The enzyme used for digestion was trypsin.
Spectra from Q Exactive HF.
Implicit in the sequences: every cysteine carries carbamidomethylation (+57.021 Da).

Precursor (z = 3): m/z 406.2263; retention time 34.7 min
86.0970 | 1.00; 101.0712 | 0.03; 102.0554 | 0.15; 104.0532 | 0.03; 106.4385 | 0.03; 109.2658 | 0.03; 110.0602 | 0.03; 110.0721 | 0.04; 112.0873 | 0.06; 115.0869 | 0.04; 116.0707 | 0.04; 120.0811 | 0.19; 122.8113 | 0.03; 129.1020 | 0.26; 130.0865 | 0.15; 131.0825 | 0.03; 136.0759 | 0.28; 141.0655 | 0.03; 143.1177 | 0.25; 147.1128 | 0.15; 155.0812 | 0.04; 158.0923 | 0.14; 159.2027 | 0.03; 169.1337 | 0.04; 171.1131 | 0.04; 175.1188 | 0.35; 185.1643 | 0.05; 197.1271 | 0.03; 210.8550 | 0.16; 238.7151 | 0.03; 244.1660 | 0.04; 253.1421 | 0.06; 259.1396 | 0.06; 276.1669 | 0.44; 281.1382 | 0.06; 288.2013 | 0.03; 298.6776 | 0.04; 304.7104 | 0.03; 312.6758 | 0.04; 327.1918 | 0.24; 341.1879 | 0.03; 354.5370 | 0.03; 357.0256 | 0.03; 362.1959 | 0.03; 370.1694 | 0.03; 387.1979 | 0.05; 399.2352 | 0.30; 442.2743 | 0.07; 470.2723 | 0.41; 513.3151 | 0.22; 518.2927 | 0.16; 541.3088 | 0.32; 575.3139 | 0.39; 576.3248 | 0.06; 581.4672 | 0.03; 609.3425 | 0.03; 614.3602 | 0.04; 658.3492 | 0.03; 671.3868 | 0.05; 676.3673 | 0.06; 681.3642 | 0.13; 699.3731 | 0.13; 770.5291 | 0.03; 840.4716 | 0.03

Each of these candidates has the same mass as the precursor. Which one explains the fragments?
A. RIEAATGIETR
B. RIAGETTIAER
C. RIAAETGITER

A, peptide RIEAATGIETR. Count of matched b and y ions: 9 for A, 1 for B and 6 for C.

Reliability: 0.99
Marked peaks: 175.1188: y1 | 276.1669: y2 | 518.2927: y4 | 575.3139: y5 | 676.3673: y6 | 399.2352: b3 | 470.2723: b4 | 541.3088: b5 | 699.3731: b7 | 158.0923: y1-NH3 | 259.1396: y2-NH3 | 387.1979: y3-H2O | 658.3492: y6-H2O | 312.6758: b6-H2O^2 | 681.3642: b7-H2O | 341.1879: b7-H2O^2 | 442.2743: a4 | 513.3151: a5 | 671.3868: a7 | 143.1177: internal GI-CO | 171.1131: internal GI | 86.0970: imm. L/I | 102.0554: imm. E | 112.0873: imm. R-NH3